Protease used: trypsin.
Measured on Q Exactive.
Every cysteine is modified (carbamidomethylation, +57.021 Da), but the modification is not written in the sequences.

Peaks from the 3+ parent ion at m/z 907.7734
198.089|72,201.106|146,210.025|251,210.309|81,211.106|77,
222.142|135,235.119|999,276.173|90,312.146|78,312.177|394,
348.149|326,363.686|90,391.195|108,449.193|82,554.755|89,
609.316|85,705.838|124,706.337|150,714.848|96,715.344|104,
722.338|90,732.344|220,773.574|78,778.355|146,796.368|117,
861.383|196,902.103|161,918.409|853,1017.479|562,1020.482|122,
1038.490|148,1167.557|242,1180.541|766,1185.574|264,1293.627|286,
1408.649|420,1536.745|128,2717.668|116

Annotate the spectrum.
y2 312.177
y5 732.344
y6 861.383
y7 918.409
y8 1017.479
y9 1180.541
y10 1293.627
y11 1408.649
y12 1536.745
b2 235.119
b7 796.368
b9 1038.490
b10 1185.574
b12++ 714.848
b3-H2O 348.149
b4-H2O 449.193
b7-H2O 778.355
b9-H2O 1020.482
b10-H2O 1167.557
b12-H2O++ 705.838
b12-NH3++ 706.337
parent-NH3+++ 902.103
internal-FK 276.173
b12++ iso1 715.344

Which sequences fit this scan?
HPMTTLDELFKDIYVGEQYEHR, 99%

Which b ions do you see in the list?
b2, b7, b9, b10 and b12.

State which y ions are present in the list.
y2, y5, y6, y7, y8, y9, y10, y11 and y12.